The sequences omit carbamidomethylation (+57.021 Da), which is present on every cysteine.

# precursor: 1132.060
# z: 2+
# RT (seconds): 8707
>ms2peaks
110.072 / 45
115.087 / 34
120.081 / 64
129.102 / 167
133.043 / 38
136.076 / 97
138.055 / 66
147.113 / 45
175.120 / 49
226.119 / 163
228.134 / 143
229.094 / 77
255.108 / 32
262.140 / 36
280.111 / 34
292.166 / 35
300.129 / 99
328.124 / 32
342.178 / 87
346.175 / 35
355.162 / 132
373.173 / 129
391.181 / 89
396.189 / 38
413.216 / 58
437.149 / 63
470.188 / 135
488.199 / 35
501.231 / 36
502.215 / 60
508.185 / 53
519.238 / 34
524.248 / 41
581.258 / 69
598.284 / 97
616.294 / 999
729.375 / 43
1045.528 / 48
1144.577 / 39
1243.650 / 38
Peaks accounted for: [(120.081, "imm(F)"), (129.102, "y(1)-H2O+"), (133.043, "imm(C(cam))"), (147.113, "y(1)+"), (226.119, "int(PQ)"), (228.134, "b(2)+"), (229.094, "int(NN)"), (262.140, "y(2)+"), (300.129, "int(NNA)"), (342.178, "b(3)+"), (355.162, "int(PQE)"), (373.173, "y(3)-H2O+"), (391.181, "y(3)+"), (396.189, "b(4)-NH3+"), (413.216, "b(4)+"), (437.149, "int(CFE)"), (470.188, "int(PQED)"), (501.231, "y(4)-H2O+"), (502.215, "y(4)-NH3+"), (508.185, "int(ACFE)"), (519.238, "y(4)+"), (598.284, "y(5)-H2O+"), (616.294, "y(5)+"), (729.375, "y(6)+"), (1045.528, "y(9)+"), (1144.577, "y(10)+"), (1243.650, "y(11)+")]
Interpretation: INNACFEAVVVTNTIPQEDK as its M+1 isotope (90%)
Modifications: only the fixed ones
Chemical formula: C97H156N26O34S
Calculated monoisotopic mass: 2261.0998 Da
Bonds covered: 12 of 19
From protein: Ribose-phosphate pyrophosphokinase 1 (PRPS1, P60891)
Position in protein: 261-280
Organism: Homo sapiens
Precursor neutral mass: 2262.105 Da (M+1 peak)
Order not fixed by the main ion series: I1-N2, C5-V9, T12-T14

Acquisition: The specimen is from Homo sapiens. Sample conditions: material: primary fibroblasts; treatment: interleukin 1-beta; extract: cytoplasmic fraction; method: Q Exactive, data-dependent, label-free. The protease used was trypsin. Dissociation method: HCD.